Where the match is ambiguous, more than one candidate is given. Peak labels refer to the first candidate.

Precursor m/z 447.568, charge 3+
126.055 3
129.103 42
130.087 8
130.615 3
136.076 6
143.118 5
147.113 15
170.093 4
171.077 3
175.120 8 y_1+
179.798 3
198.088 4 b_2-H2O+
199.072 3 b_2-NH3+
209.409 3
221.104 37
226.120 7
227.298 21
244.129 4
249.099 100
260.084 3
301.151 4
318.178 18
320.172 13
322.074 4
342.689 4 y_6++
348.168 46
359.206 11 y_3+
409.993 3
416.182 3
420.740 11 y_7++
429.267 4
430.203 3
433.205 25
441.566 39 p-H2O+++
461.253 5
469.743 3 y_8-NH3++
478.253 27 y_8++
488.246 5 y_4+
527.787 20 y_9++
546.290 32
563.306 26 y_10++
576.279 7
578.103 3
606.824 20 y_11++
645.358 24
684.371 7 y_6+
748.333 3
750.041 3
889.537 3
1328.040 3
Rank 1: QSAVDRPVEPSR
Estimated confidence: almost certain, 99%
Runners-up: nothing close
Formula: C55H93N19O20
Calculated mass: 1339.6844 Da
Intensity explained: 28%
Cleavages seen: 9 of 11
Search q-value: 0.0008
Precursor neutral mass: 1339.682 Da

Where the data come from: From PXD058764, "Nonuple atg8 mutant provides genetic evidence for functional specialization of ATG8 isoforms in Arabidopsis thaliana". Biological source: Arabidopsis thaliana. Conditions of this sample: strain: Col-0; material: seedlings, 7-day-old; extract: streptavidin pull-down of biotinylated proteins, on-bead trypsin digest. Digested with trypsin. Which instrument and fragmentation? Orbitrap Exploris 480 and HCD.